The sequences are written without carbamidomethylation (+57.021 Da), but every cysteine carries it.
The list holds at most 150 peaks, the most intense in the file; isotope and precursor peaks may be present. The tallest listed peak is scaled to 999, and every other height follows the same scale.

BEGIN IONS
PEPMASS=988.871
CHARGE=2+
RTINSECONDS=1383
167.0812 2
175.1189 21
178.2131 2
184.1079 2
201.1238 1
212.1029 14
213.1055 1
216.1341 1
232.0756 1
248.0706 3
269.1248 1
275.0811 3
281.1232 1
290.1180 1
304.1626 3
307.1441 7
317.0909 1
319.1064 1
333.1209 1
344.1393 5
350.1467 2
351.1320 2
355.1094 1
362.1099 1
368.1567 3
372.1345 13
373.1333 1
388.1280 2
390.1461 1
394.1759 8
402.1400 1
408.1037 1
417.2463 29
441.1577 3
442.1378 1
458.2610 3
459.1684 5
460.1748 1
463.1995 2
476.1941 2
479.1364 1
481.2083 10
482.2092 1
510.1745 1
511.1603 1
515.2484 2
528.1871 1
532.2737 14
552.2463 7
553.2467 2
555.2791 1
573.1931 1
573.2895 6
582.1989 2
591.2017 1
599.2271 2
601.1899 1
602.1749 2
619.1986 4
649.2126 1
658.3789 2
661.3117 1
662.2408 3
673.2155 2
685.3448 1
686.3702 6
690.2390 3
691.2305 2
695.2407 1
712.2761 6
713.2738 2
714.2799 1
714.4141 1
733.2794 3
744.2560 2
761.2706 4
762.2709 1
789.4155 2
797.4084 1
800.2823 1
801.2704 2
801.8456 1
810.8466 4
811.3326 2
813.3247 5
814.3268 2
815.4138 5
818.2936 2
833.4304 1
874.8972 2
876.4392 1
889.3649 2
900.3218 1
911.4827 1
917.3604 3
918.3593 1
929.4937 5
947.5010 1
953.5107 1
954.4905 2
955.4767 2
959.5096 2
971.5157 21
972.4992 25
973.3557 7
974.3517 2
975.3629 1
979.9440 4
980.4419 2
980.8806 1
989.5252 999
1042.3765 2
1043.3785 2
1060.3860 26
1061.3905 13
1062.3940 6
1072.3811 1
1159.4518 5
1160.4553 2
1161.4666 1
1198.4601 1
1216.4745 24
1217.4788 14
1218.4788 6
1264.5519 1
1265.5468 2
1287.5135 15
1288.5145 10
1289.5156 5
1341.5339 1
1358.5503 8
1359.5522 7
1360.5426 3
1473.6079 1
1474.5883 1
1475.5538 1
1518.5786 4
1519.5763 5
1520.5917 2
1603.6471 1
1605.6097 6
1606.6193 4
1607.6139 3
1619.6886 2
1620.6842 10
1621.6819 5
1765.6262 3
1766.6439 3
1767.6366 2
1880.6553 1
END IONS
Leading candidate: PNCSCAAGVSCTCASSCK, 99%
Modified residues: only the fixed ones; Molecular formula: C72H121N25O30S5; Calculated monoisotopic mass: 1975.7315 Da; Explained intensity: 21%; Bond coverage: 15 of 17; Source protein: Isoform 2 of Metallothionein-1G (MT1G, P13640-2); Organism: Homo sapiens; Cleavage: one end was not made by the enzyme; Order taken from the database: P1-N2, C17-K18
Peak identities:
y(2)+: 307.14
y(3)+: 394.18
y(4)+: 481.21
y(5)+: 552.25
y(6)+: 712.28
y(7)+: 813.32
y(8)+: 973.36
y(9)+: 1060.39
y(10)+: 1159.45
y(11)+: 1216.47
y(12)+: 1287.51
y(13)+: 1358.55
y(14)+: 1518.58
y(15)+: 1605.61
b(2)+: 212.10
b(3)+: 372.13
b(4)+: 459.17
b(5)+: 619.20
b(6)+: 690.24
b(7)+: 761.27
b(8)+: 818.29
b(9)+: 917.36
y(2)-NH3+: 290.12
y(4)-H2O+: 463.20
y(9)-H2O+: 1042.38
y(11)-H2O+: 1198.46
y(13)-NH3+: 1341.53
b(3)-NH3+: 355.11
b(4)-H2O+: 441.16
b(4)-NH3+: 442.14
b(5)-H2O+: 601.19
b(5)-NH3+: 602.17
b(8)-H2O+: 800.28
b(8)-NH3+: 801.27
a(2)+: 184.11
a(3)+: 344.14
a(5)+: 591.20
a(6)+: 662.24
a(7)+: 733.28
a(9)+: 889.36
int. CA: 232.08
int. CS: 248.07
int. NC: 275.08
int. SCA: 319.11
int. TCA: 333.12
int. SCAA: 390.15
int. CSC: 408.10
int. CSCA: 479.14
b(2)+ isotope: 213.11
b(4)+ isotope: 460.17
y(4)+ isotope: 482.21
y(5)+ isotope: 553.25
y(6)+ isotope: 713.27
y(6)+ 2nd isotope: 714.28
b(7)+ isotope: 762.27
y(7)+ isotope: 814.33
b(9)+ isotope: 918.36
y(8)+ isotope: 974.35
y(8)+ 2nd isotope: 975.36
y(9)-H2O+ isotope: 1043.38
y(9)+ isotope: 1061.39
y(9)+ 2nd isotope: 1062.39
y(10)+ isotope: 1160.46
y(10)+ 2nd isotope: 1161.47
y(11)+ isotope: 1217.48
y(11)+ 2nd isotope: 1218.48
y(12)+ isotope: 1288.51
y(12)+ 2nd isotope: 1289.52
y(13)+ isotope: 1359.55
y(14)+ isotope: 1519.58
y(14)+ 2nd isotope: 1520.59
y(15)+ isotope: 1606.62
y(15)+ 2nd isotope: 1607.61

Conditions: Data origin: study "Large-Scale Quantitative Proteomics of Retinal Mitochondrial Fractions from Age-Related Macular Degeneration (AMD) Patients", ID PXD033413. Sample organism: Homo sapiens. Conditions of this sample: material: retinal pigment epithelium, organelle-enriched fraction; clinical group: early AMD (Minnesota Grading System stage 2). Enzymatic digestion was performed using trypsin. The mass spectrometer was Orbitrap Fusion Lumos.